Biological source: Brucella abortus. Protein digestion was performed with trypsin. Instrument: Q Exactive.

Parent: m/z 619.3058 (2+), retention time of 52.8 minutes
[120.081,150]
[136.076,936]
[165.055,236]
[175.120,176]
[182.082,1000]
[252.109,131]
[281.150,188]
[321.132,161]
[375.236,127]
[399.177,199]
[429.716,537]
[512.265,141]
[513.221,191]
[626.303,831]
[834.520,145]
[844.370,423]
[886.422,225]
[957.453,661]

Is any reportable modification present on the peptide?
Nope.

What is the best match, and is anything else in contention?
INFHNPYAVY (very high, 99%)

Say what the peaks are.
120.081  imm(F)
136.076  imm(Y)
182.082  y1
252.109  internal HN
281.150  y2
399.177  internal NFH
512.265  b4
513.221  internal NFHN
626.303  b5
886.422  b7
957.453  b8

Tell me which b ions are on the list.
b4, b5, b7 and b8.

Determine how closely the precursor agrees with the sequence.
The expected m/z is 619.3037, making the error +3.5 ppm.

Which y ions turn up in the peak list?
y1 and y2.